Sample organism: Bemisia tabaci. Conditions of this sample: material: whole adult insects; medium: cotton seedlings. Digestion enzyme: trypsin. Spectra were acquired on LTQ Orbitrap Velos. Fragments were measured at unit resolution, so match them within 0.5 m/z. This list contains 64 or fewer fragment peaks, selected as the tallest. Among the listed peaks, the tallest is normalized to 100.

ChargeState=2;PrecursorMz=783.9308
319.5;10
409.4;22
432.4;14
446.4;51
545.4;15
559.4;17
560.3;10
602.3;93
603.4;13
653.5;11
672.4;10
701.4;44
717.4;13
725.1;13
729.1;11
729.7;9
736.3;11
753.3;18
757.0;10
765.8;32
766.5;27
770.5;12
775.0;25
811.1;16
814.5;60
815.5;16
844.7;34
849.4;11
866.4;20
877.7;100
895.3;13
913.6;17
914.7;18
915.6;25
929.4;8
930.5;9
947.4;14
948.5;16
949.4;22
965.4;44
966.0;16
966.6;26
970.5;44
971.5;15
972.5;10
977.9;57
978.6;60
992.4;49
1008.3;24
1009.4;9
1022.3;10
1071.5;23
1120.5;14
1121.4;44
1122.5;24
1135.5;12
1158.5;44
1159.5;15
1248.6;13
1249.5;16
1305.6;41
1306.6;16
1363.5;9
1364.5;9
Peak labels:
ion	m/z
y5	545.4
y6 +G	602.3
y7 +V	701.4
y8 +L	814.5
y9 +V	913.6
y10 +G	970.5
y11 +T	1071.5
y12 +S	1158.5
y13 +F	1305.6
y13 2+	653.5
b7	753.3
b8 +L	866.4
b9 +V	965.4
b10 +G	1022.3
b11 +L	1135.5
b12 +L	1248.6
b13 +D	1363.5
b7-NH3	736.3
b8-NH3	849.4
b9-H2O	947.4
b9-NH3	948.5
precursor-H2O 2+	775.0
y6 isotope	603.4
y8 isotope	815.5
y10 isotope	971.5
y12 isotope	1159.5
y13 isotope	1306.6
b13 isotope	1364.5
Ranking:
* NFFSTGVLVGLLDGK (high)
Mods: none | Share of listed intensity explained: 44% | Cleavages seen: 12 of 14 | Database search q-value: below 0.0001 | Source protein: D-3-phosphoglycerate dehydrogenase (BEMITA_LOCUS12260, A0A9P0AKR4) | Position in protein: 374-388 | Protein's organism: Bemisia tabaci | Measured neutral mass: 1565.847 Da